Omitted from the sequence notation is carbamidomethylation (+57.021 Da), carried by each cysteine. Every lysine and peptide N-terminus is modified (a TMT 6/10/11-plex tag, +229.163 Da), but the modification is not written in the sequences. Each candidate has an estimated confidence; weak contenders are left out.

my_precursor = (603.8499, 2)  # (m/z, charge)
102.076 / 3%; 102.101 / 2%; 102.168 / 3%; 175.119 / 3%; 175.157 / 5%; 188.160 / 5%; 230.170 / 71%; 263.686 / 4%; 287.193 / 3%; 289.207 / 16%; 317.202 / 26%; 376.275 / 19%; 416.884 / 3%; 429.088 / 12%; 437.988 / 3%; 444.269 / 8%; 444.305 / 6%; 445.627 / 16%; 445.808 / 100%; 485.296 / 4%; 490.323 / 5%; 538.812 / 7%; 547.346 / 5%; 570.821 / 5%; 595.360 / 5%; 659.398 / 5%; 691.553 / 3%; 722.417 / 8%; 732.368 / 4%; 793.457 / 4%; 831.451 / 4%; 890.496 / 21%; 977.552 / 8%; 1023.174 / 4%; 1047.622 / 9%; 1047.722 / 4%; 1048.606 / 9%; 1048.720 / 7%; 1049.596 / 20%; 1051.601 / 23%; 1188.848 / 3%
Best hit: SPASCVK [firm, 98%]
Modifications: only the fixed ones | Formula: C46[13C]8H93N11[15N]2O15S | Theoretical neutral mass: 1205.6844 Da | Cleavages seen: 5 of 6 | From protein: Mucin-13 (Muc13, P97881) | Position in protein: 221-227 | Species: Rattus norvegicus | Observed mass: 1205.685 Da | Order not fixed by the main ion series: S4-C5
Marked peaks: 289.207 a1 | 317.202 b1 | 376.275 y1 | 485.296 b3 | 722.417 y4 | 732.368 b5 | 793.457 y5 | 890.496 y6

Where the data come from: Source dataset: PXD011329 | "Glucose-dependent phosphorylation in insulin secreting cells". The sample was sourced from Rattus norvegicus. The sample: strain: INS-1E; material: cell lysate; medium: Krebs-Ringer bicarbonate HEPES buffer; multiplexed conditions: high glucose 16.7 mM and low glucose 2.5 mM at 5, 30 and 60 min. The enzyme used for digestion was trypsin. Acquired on LTQ Orbitrap Elite.